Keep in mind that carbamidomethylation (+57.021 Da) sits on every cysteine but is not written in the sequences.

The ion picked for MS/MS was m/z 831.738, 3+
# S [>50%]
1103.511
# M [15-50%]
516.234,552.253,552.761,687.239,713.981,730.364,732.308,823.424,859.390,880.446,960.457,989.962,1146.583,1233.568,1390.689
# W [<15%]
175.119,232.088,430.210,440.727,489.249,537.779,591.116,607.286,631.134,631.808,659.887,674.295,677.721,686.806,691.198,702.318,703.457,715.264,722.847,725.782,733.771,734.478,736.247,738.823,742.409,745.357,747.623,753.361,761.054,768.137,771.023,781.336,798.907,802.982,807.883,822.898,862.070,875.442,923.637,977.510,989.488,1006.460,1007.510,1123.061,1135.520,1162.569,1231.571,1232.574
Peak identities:
y1	175.119
y8	859.390
y9	1006.460
y10	1103.511
y11	1231.571
y19++	989.488
b4	516.234
b7	823.424
b8	880.446
b8++	440.727
b9++	489.249
b10++	537.779
b13	1390.689
y11-H2O++	607.286
y21-NH3++	1123.061
y11 M+1	1232.574
y11 M+2	1233.568
Best hit: ACQRPPLGPPSTQPFEGENTGPR
Assignment confidence: strong
Molecular formula: C106H165N33O35S; Monoisotopic mass: 2492.1867 Da; Explained intensity: 36%; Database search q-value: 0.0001

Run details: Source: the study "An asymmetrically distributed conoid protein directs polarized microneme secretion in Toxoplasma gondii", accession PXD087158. In terms of species, the sample is from Toxoplasma gondii ME49. Sample conditions: extract: streptavidin enrichment of biotinylated proteins, in-gel tryptic digest. Proteolysis was carried out with trypsin.